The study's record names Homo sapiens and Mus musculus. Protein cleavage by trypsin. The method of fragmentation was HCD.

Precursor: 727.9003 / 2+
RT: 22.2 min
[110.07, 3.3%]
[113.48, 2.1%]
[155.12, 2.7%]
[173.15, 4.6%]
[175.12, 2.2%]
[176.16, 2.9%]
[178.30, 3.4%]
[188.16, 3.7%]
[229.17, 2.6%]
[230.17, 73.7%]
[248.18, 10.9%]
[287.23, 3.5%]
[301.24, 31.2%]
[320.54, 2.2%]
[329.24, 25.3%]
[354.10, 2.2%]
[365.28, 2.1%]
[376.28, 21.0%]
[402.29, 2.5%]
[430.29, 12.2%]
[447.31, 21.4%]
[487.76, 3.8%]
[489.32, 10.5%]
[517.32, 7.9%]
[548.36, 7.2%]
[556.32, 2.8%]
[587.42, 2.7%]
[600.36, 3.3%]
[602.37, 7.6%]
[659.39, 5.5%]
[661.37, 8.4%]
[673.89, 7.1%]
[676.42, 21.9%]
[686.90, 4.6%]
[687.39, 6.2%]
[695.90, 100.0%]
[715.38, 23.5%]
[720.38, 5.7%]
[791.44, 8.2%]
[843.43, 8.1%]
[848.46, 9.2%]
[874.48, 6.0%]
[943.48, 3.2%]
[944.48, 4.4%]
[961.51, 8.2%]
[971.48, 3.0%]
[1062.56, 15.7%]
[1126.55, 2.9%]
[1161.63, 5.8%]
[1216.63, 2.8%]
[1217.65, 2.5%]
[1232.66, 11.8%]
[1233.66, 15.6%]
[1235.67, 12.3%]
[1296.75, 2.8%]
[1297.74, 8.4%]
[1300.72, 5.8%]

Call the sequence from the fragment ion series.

The precursor ion at m/z 727.9003 carries charge 2+, so its neutral mass is 1453.786 Da.

For the y series, read from the C-terminus and start from water plus a proton (19.018):
y1 376.28: +357.26 = K(+229.16)
y2 447.31: +71.03 = A
y3 548.36: +101.05 = T
y4 676.42: +128.06 = Q
y? 1126.55: +450.13 = a gap, left open
Delta mass, final y ion to intact peptide (MH+): 328.24 = V with the terminal +229.16

From the N-terminus, the b series, with one proton (1.007) as its origin:
b1 329.24: +328.23 = V with the terminal +229.16
b2 430.29: +101.05 = T
b3 517.32: +87.03 = S

The complement of y 676.42 lies 262.06 from b 517.32: a gap (could be D + M(+15.99), in either order)

Reading, N- to C-terminus: [TMT6plex]-VTS<262.06>QTAK[TMT6plex] (unresolved stretches are given as masses).

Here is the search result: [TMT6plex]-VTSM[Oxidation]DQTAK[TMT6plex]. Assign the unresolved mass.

262.06 = M[Oxidation]D (calculated 262.062)
Whole peptide: calculated 1453.785 Da, measured 1453.786.

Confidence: confident
Labelled peaks:
230.17  cleaved tag
301.24  a1
329.24  b1
376.28  y1
402.29  a2
430.29  b2
447.31  y2
489.32  a3
517.32  b3
548.36  y3
600.36  b4-CH4SO
659.39  y4-NH3
676.42  y4
695.90  prec-CH4SO^2+
715.38  b5-CH4SO
874.48  y6-CH4SO
1062.56  y8-CH4SO
1126.55  y8